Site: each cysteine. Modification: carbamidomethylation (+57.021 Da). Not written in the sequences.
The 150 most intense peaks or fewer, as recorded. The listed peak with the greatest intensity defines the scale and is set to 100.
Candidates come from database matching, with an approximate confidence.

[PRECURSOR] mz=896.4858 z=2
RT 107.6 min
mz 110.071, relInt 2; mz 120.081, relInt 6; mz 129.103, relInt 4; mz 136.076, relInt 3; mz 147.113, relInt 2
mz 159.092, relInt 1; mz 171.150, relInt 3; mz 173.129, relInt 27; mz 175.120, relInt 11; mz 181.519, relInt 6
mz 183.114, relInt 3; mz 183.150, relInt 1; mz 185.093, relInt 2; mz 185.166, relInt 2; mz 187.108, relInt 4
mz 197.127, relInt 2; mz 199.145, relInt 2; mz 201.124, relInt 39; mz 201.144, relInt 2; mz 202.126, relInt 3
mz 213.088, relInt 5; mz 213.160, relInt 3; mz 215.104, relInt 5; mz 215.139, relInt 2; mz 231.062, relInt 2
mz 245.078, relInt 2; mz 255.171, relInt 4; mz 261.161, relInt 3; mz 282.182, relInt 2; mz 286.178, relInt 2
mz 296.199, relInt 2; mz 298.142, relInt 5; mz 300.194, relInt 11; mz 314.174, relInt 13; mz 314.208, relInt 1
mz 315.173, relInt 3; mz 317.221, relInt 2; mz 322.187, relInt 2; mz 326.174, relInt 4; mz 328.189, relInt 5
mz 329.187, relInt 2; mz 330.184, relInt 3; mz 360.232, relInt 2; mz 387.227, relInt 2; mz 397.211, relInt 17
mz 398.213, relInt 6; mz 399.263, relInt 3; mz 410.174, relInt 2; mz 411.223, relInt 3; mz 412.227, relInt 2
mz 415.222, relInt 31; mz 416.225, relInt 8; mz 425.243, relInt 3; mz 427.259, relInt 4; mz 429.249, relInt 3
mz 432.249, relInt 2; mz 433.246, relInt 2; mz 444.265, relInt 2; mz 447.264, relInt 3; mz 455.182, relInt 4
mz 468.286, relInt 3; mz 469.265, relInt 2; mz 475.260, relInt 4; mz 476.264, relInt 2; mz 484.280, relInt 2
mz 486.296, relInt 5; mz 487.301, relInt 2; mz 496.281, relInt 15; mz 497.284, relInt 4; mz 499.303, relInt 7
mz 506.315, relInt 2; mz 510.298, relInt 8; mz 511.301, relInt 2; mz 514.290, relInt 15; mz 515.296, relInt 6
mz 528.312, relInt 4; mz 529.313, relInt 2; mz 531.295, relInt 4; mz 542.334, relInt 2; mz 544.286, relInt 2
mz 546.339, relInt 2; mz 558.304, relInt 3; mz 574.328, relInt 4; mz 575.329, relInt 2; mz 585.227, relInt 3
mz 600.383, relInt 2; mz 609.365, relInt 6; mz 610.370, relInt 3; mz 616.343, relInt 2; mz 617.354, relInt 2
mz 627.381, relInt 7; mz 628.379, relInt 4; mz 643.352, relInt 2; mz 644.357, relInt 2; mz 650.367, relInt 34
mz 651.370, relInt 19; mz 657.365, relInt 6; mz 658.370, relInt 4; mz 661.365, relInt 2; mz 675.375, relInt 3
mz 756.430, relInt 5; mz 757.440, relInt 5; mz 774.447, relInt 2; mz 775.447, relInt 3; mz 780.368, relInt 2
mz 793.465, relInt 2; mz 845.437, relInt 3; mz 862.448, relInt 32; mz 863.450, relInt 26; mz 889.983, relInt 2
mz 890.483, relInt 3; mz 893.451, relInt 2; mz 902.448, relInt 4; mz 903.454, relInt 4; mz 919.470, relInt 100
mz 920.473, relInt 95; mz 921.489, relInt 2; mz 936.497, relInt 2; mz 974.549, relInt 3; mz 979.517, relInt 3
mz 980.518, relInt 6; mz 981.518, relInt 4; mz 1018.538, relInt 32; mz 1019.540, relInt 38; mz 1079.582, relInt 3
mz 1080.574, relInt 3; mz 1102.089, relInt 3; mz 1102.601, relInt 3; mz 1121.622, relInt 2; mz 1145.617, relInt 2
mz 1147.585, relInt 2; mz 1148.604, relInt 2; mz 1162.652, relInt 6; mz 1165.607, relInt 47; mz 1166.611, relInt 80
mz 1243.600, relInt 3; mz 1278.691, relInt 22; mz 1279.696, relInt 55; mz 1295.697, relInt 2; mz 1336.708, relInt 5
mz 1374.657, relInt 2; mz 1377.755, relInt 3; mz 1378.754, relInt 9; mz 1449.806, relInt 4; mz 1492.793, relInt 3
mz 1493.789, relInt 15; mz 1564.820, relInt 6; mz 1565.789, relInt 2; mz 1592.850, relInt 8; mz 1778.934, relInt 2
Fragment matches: {"919.470": "y9", "920.473": "y9 iso1", "1165.607": "y11", "201.124": "b2", "1019.540": "y10 iso1", "650.367": "y6", "1018.538": "y10", "862.448": "y8", "415.222": "b4", "173.129": "a2", "863.450": "y8 iso1", "1278.691": "y12", "651.370": "y6 iso1", "397.211": "b4-H2O", "514.290": "b5", "496.281": "b5-H2O", "314.174": "internal VVD", "300.194": "b3", "175.120": "y1", "416.225": "b4 iso1", "627.381": "b6", "609.365": "b6-H2O", "120.081": "immonium F", "515.296": "b5 iso1", "398.213": "b4-H2O iso1", "486.296": "a5", "756.430": "b7-H2O", "215.104": "internal VD", "328.189": "internal DVI", "757.440": "b7-H2O iso1", "213.088": "internal PD", "427.259": "internal VDVI", "475.260": "internal DVIF", "902.448": "y9-NH3", "497.284": "b5-H2O iso1", "903.454": "y9-NH3 iso1", "628.379": "b6 iso1", "187.108": "internal VD-CO", "1492.793": "y14", "261.161": "internal IF", "610.370": "b6-H2O iso1", "1377.755": "y13", "171.150": "internal VV-CO", "213.160": "internal VI", "183.114": "b2-H2O", "202.126": "b2 iso1", "774.447": "b7", "476.264": "internal DVIF iso1", "387.227": "a4", "506.315": "y4", "360.232": "internal VIF", "199.145": "internal VV", "185.166": "internal VI-CO", "282.182": "b3-H2O", "322.187": "y2", "487.301": "a5 iso1", "329.187": "internal GSAL", "185.093": "internal PD-CO"}
Proposed sequence: TVVDVIFVGPDGSALFR (99%)
Chemical formula: C83H130N20O24 | Bond coverage: 12 of 16 | Protein: Rhoptry neck protein RON8 (RON8, S8F1T4) | Species: Toxoplasma gondii | Measured neutral mass: 1790.957 Da

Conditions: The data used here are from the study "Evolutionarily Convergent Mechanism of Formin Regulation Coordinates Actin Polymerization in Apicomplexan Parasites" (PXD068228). Organism of origin: Toxoplasma gondii ME49. Protease for the digest: trypsin. The peptides were measured on Orbitrap Eclipse.